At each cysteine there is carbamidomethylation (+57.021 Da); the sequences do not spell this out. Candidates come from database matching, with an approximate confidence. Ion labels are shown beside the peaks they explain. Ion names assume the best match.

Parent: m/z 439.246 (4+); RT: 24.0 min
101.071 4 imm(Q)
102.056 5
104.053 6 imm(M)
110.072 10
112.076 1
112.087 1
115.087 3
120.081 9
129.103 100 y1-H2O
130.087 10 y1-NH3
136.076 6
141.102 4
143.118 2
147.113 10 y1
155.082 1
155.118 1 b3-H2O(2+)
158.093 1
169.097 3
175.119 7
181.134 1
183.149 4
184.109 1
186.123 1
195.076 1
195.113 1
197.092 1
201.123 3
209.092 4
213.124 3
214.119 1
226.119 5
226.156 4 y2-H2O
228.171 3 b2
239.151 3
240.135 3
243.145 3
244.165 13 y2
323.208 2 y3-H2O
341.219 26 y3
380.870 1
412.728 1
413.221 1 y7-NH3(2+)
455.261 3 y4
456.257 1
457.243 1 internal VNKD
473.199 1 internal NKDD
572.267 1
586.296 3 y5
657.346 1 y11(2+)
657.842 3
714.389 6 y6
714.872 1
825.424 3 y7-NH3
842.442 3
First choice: VKVNKDDIQKMNPPK
Confidence in the match: 99%
Modifications: none | Intensity explained: 67% | Cleavages seen: 8 of 14 | Protein match: Myosin-9 (MYH9, P35579) | Neutral mass: 1752.955 Da

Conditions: Taxonomy: Homo sapiens. Conditions of this sample: material: peripheral blood mononuclear cells; treatment: untreated control; extract: cytoplasmic proteins; method: LC-MS/MS, Q Exactive. Cleaved with trypsin. Fragmentation technique: HCD.